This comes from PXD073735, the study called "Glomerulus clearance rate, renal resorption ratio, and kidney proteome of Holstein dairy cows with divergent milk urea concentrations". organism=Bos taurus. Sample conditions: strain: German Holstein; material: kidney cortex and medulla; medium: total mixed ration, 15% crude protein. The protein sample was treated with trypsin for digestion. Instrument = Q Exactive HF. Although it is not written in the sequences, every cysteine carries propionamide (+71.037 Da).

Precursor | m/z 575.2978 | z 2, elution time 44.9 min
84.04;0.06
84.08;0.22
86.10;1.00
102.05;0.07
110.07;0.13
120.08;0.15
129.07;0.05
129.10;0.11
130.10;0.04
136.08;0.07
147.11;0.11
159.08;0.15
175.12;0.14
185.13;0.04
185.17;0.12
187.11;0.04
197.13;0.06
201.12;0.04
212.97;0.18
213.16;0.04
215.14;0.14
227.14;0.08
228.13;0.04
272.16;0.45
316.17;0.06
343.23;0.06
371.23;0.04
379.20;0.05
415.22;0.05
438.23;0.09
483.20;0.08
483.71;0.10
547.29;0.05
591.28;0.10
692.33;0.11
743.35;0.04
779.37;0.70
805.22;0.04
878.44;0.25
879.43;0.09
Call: TGLVSTTWER (very strong, 99%)
Modified residues: none
Protein match: DCC-interacting protein 13-beta (APPL2, Q1RMW4)
Protein's organism: Bos taurus
Order not shown by the fragments: T1-G2, T7-E9
Identified fragments:
* 175.12 = y1+
* 591.28 = y4+
* 692.33 = y5+
* 779.37 = y6+
* 878.44 = y7+
* 159.08 = b2+
* 272.16 = b3+
* 371.23 = b4+
* 343.23 = a4+
* 185.17 = LV-CO internal
* 187.11 = VS internal
* 213.16 = LV internal
* 84.04 = imm(E-H2O)
* 86.10 = imm(L/I)
* 102.05 = imm(E)